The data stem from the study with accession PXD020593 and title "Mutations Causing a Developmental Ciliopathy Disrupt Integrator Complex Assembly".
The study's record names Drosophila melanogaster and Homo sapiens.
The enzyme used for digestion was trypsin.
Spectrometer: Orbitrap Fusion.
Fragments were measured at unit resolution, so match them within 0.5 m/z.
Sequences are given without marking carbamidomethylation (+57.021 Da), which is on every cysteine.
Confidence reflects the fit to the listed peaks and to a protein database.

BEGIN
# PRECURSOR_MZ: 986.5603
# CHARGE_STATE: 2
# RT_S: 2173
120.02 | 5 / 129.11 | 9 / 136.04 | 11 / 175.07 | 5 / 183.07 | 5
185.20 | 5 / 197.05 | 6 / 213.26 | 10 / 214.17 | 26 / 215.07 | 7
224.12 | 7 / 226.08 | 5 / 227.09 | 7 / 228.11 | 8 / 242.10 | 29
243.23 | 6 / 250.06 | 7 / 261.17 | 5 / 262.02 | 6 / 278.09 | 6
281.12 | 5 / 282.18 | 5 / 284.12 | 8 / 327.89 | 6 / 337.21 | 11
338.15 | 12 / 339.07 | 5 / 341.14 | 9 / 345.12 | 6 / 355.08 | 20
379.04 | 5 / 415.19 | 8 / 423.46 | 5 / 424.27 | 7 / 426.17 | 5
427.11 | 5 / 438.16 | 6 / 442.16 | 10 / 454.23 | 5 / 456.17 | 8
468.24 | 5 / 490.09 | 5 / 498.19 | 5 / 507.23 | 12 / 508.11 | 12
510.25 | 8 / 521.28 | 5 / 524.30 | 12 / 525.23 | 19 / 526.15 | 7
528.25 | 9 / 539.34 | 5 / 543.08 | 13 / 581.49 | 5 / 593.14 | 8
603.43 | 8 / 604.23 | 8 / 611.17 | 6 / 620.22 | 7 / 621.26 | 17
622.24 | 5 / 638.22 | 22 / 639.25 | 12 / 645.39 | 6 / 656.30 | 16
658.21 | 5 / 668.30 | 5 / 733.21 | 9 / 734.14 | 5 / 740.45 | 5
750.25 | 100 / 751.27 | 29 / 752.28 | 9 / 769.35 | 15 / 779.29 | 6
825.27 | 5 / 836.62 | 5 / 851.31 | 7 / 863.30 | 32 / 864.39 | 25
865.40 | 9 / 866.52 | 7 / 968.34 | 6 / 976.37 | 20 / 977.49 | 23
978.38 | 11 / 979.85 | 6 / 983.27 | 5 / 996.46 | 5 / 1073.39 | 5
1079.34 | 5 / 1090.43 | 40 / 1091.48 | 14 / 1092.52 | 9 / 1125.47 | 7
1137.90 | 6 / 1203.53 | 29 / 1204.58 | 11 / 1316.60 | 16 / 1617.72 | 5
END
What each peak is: y6 (750.25); y9 (1090.43); y7 (863.30); y10 (1203.53); b2 (242.10); a2 (214.17); precursor-H2O++ (977.49); b6-H2O (638.22); b3 (355.08); y8 (976.37); b5-H2O (525.23); y11 (1316.60); b6 (656.30); b7 (769.35); y9 M+1 (1091.48); b5 (543.08); b3-NH3 (338.15); y4 (524.30); b3-H2O (337.21); y10 M+1 (1204.58); imm(Y) (136.04); b4 (442.16); y6-NH3 (733.21); b4-H2O (424.27); b2-H2O (224.12); b9 (996.46); y6-NH3 M+1 (734.14); y1 (175.07); y9-NH3 (1073.39); y14 (1617.72)
Peptide: QILSTIIINIIPEGYER (0.99)
Mods: none; Mass error: +1.0 ppm; Matched intensity: 52%; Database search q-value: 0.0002; Protein: DNA-directed RNA polymerase I subunit RPA1 (RpI1, P91875); Position in protein: 663-679; Protein's organism: Drosophila melanogaster